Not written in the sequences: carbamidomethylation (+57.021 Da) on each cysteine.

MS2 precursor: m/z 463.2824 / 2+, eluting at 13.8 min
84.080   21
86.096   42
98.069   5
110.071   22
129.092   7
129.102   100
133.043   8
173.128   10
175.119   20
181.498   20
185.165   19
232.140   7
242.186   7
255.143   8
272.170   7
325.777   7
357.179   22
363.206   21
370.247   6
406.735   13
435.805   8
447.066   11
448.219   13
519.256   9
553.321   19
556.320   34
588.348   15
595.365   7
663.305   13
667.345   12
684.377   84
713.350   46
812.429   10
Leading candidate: LKQGNLPR (99%)
Chemical formula: C40H72N14O11
Calculated mass: 924.5505 Da
Cleavages seen: 4 of 7
Protein's organism: Toxoplasma gondii
Peak labels: {"Imm-K-NH3": 84.080, "Imm-L/I": 86.096, "y1": 175.119, "b2": 242.186, "y2-NH3": 255.143, "y2": 272.170, "b3": 370.247, "y5": 556.320, "y6-NH3": 667.345, "y6": 684.377}

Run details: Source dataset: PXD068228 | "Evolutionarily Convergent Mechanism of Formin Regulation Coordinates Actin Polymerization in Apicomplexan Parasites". This sample is of Toxoplasma gondii ME49 origin. Sample details: strain: ME49; extract: in-gel tryptic digest. enzyme=trypsin. Run on Orbitrap Eclipse.